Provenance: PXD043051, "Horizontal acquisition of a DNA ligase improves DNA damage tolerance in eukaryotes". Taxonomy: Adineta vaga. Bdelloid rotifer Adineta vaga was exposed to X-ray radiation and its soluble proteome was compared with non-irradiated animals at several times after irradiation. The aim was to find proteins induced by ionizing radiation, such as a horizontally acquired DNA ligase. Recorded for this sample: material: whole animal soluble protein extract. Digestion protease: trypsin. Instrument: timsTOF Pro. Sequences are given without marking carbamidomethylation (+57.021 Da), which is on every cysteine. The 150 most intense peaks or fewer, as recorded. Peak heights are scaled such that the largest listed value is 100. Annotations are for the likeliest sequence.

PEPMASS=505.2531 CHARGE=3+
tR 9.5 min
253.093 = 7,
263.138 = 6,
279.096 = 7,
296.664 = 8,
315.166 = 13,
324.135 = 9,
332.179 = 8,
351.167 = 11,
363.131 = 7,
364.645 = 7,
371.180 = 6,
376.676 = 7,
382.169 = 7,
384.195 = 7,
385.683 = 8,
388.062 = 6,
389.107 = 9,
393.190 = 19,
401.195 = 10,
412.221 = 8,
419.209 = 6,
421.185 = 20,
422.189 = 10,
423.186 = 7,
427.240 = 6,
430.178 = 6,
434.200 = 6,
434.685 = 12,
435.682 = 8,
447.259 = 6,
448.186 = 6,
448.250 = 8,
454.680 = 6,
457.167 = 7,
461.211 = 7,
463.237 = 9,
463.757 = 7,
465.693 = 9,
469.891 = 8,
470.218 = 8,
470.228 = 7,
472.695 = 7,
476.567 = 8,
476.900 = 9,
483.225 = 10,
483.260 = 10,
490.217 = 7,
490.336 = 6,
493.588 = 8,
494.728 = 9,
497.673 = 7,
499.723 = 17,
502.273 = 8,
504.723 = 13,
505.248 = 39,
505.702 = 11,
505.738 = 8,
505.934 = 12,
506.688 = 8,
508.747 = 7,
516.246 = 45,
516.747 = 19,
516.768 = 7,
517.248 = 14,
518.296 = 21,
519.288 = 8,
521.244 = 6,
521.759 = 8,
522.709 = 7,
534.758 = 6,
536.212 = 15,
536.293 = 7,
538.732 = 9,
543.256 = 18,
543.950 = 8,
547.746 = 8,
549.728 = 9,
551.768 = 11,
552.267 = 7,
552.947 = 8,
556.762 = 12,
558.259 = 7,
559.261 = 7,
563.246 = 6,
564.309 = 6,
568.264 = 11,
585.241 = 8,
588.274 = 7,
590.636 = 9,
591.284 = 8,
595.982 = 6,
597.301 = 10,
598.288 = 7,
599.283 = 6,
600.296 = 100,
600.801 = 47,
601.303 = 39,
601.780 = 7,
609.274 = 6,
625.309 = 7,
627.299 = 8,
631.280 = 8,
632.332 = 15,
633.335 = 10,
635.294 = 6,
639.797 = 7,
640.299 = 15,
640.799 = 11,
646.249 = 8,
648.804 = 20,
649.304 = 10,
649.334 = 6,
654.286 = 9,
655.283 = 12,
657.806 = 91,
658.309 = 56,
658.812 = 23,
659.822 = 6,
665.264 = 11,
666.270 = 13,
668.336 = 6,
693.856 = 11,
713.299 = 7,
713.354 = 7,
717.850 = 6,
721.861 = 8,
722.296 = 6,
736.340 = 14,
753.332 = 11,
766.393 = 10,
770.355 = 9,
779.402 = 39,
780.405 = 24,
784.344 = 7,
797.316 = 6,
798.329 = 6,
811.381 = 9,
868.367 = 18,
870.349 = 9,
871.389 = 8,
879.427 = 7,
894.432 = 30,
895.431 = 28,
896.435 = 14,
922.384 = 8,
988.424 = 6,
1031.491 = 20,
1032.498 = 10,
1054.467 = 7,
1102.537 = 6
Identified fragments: 447.259: y_4 | 518.296: y_5 | 632.332: y_6 | 779.402: y_7 | 894.432: y_8 | 1031.491: y_9 | 516.246: y_9++ | 1102.537: y_10 | 551.768: y_10++ | 600.296: y_11++ | 657.806: y_12++ | 721.861: y_13++ | 315.166: b_3 | 412.221: b_4 | 483.260: b_5 | 598.288: b_11++ | 648.804: b_12++ | 543.256: y_10-NH3++ | 591.284: y_11-H2O++ | 713.354: y_13-NH3++ | 490.217: b_9-NH3++ | 639.797: b_12-H2O++ | 640.299: b_12-NH3++ | 505.248: prec+++ | 253.093: int HD | 421.185: int DPAH | 448.186: int DFNA | 422.189: int DPAH isotope | 516.747: y_9++ isotope | 517.248: y_9++ 2nd isotope | 552.267: y_10++ isotope | 600.801: y_11++ isotope | 601.303: y_11++ 2nd isotope | 633.335: y_6 isotope | 640.799: b_12-NH3++ isotope | 649.304: b_12++ isotope | 658.309: y_12++ isotope | 658.812: y_12++ 2nd isotope | 780.405: y_7 isotope | 895.431: y_8 isotope | 896.435: y_8 2nd isotope | 1032.498: y_9 isotope
Peptide candidates: {"AKDPAHDFNAQTAK": "99%"}
Precursor mass error: +3.5 ppm | Explained intensity: 50% | Measured neutral mass: 1512.737 Da